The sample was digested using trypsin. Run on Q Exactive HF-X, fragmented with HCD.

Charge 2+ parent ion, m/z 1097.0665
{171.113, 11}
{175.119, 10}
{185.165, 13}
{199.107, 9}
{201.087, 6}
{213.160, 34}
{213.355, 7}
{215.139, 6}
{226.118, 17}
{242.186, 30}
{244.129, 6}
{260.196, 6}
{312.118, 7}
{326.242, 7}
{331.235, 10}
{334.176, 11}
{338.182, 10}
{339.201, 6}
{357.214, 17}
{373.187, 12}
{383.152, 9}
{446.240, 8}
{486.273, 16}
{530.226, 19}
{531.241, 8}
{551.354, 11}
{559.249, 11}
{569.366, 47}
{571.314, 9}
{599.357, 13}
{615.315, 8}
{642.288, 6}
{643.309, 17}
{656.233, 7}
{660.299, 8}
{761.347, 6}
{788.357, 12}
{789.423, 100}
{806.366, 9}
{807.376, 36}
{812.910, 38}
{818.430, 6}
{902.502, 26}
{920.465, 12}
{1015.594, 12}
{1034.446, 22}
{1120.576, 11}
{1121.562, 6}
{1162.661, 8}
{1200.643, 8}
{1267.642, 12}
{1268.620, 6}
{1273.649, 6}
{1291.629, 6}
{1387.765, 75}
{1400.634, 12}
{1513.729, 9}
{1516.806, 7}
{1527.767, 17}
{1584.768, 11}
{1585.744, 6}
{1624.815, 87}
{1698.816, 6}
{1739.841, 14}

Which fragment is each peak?
y2 at 260.196 | y3 at 331.235 | y7 at 789.423 | y8 at 902.502 | y9 at 1015.594 | y10 at 1162.661 | y12 at 1387.765 | y13 at 1516.806 | b2 at 171.113 | b3 at 334.176 | b8 at 806.366 | b12 at 1291.629 | y2-H2O at 242.186 | b6-NH3 at 559.249 | b7-NH3 at 660.299 | b8-H2O at 788.357 | int(PQF) at 373.187 | int(PQFI) at 486.273 | int(PSC(cm)IA) at 530.226 | int(PQFII) at 599.357 | int(PSC(cm)IAI) at 643.309

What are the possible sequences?
LGYAGNTEPQFIIPSC(cm)IAIK
Estimated confidence: 0.99

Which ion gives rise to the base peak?
mz=789.423; ion=y7; description=the last 7 residues (PSCIAIK), charge 1+